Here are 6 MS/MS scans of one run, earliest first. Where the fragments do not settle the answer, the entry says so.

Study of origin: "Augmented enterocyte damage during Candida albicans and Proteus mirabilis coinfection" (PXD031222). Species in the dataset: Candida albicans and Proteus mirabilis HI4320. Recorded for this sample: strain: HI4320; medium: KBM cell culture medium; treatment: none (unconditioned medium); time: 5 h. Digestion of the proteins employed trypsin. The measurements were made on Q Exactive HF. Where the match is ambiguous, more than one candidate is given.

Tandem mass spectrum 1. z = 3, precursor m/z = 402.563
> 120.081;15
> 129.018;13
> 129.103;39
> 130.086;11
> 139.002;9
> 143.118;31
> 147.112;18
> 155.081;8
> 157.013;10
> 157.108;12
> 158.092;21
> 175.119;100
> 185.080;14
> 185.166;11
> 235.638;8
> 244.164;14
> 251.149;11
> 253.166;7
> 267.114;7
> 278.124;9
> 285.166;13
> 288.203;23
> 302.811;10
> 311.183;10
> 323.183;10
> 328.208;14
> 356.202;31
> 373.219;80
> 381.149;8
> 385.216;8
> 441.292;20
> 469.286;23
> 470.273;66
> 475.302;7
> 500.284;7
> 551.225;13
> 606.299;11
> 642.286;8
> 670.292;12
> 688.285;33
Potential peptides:
1. RQALIDQHPK, 75%
Marked peaks: 129.103 y1-H2O; 356.202 b3; 469.286 b4; 441.292 a4; 147.112 y1; 328.208 a3; 244.164 y2; 285.166 b2; 130.086 y1-NH3; 606.299 y5-H2O

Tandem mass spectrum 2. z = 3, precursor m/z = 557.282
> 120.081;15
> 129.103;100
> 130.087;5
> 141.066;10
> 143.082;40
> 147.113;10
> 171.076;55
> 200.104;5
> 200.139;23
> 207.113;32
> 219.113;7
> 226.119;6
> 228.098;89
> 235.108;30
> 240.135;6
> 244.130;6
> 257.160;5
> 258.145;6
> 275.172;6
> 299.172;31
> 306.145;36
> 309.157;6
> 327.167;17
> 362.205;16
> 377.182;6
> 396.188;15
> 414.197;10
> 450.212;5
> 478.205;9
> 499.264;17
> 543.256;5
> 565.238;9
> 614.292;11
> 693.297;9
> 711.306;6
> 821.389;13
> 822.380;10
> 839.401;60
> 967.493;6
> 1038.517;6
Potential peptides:
1. KSPRMEDEVVHTNK, 60%
Marked peaks: 129.103 y1-H2O; 499.264 y4; 362.205 y3; 414.197 b7-NH3^2; 147.113 y1; 244.130 y2-NH3; 130.087 y1-NH3

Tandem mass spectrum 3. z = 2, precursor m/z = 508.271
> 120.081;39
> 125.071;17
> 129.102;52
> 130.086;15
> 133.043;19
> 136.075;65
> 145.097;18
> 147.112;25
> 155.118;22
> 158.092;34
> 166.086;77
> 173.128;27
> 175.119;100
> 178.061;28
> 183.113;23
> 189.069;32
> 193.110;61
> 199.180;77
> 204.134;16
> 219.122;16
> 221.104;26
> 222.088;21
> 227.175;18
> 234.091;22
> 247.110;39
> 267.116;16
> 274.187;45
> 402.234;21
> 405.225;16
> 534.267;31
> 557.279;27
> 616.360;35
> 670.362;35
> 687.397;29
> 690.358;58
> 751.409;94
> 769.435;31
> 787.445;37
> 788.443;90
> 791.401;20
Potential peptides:
1. VM[Oxidation]VLGGGPNR, 90%
Marked peaks: 175.119 y1; 247.110 b2; 670.362 y7; 158.092 y1-NH3; 769.435 y8; 557.279 y6; 183.113 b2-CH4SO

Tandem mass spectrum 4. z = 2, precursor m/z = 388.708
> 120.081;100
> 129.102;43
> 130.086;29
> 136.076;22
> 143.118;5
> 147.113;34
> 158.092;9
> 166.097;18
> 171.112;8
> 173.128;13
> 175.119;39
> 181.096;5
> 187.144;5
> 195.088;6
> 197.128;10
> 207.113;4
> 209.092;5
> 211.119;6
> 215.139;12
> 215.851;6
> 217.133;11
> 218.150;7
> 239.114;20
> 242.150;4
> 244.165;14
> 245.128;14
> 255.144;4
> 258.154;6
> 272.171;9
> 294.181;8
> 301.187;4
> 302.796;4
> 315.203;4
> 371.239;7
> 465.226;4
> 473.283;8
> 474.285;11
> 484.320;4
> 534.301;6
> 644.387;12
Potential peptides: no reliable match

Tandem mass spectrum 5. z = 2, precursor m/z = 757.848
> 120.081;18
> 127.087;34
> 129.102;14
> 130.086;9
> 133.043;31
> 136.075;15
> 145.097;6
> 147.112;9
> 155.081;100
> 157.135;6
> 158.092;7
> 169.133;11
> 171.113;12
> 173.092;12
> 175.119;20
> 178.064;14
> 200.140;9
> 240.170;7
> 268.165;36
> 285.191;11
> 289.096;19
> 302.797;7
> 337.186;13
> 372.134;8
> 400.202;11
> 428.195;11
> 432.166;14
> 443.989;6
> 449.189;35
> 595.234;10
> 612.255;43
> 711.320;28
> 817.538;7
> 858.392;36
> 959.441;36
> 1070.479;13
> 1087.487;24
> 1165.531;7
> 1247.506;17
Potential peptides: unknown

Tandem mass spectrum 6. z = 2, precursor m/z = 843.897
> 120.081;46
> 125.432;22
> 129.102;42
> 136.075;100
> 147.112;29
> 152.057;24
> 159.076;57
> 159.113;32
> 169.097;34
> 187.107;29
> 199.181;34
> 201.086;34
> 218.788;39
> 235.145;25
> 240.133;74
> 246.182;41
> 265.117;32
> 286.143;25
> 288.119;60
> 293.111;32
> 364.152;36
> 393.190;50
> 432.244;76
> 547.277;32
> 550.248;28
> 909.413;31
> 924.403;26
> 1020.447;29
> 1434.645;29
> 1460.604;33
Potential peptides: no reliable match